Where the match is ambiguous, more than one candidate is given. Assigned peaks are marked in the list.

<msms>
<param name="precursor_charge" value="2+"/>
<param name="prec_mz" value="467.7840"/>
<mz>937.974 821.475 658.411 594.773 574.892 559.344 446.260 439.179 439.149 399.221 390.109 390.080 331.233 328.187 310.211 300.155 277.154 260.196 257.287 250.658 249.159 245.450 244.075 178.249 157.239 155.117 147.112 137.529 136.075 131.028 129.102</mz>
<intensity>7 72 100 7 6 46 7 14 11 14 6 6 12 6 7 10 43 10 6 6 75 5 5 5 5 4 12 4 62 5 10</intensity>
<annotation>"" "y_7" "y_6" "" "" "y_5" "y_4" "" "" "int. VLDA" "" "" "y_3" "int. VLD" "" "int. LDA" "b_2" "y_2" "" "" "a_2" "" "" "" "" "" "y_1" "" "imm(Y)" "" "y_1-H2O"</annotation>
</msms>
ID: IYVLDALK
Certainty: very high
Also possible: none
Modifications: none; Calculated monoisotopic mass: 933.5535 Da; Bond coverage: 7 of 7; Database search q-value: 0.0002; Precursor neutral mass: 933.553 Da

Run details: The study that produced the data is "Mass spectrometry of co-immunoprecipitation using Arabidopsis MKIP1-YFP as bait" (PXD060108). Organism: Arabidopsis thaliana. The sample was digested using trypsin. The spectra were recorded on Q Exactive. Fragments with a clear isotope pattern were recalculated as singly charged ions.